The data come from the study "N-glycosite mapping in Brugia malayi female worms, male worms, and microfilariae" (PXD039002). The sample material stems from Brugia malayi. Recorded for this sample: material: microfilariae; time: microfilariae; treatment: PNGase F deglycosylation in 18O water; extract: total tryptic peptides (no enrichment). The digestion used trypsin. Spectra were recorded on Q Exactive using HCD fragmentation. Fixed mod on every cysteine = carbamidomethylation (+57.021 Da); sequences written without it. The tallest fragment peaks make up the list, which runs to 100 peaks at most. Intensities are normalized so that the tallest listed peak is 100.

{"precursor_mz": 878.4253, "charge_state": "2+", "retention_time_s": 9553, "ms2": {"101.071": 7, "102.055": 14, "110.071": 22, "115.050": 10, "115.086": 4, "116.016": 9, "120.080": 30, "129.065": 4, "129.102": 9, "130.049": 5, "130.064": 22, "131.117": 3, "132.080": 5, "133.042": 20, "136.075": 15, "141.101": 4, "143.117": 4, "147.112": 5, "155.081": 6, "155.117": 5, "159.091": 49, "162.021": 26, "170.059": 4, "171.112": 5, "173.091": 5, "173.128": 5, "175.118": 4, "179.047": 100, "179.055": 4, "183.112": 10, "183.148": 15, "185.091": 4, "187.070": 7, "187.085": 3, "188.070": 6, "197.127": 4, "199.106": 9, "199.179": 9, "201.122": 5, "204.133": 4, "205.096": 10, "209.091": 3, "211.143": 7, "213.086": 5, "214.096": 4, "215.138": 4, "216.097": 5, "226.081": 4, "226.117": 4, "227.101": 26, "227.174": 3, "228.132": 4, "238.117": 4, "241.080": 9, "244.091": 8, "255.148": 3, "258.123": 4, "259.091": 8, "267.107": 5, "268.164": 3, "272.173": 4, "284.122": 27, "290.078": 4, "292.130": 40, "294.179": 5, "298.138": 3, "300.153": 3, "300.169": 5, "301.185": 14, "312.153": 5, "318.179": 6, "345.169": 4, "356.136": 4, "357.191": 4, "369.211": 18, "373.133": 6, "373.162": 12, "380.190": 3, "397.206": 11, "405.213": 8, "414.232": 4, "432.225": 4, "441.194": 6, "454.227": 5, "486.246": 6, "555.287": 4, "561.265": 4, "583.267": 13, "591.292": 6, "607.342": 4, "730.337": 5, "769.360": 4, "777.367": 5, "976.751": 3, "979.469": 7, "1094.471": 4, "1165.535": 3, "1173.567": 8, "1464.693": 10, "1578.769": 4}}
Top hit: GGEEPLPEGIWWLLC
ID confidence: firm
Modified residues: only the fixed ones
Precursor mass error: +1.3 ppm
Cleavages seen: 9 of 14
Specificity: one end was not made by the enzyme
Order not shown by the fragments: P5-L6, P7-I10
Fragment matches: 179.047 [y1] | 159.091 [imm W] | 292.130 [y2] | 284.122 [int PEG] | 133.042 [imm C(cam)] | 102.055 [imm E] | 583.267 [b6] | 397.206 [int LPEG] | 115.050 [b2] | 1464.693 [b13] | 405.213 [y3] | 1173.567 [y9] | 244.091 [b3] | 979.469 [b10] | 486.246 [int IWW] | 373.133 [b4] | 591.292 [y4] | 216.097 [a3] | 777.367 [y5] | 226.081 [b3-H2O] | 357.191 [int GIW] | 769.360 [int PEGIWW] | 607.342 [int PLPEGI] | 300.153 [int EGI] | 1165.535 [b11]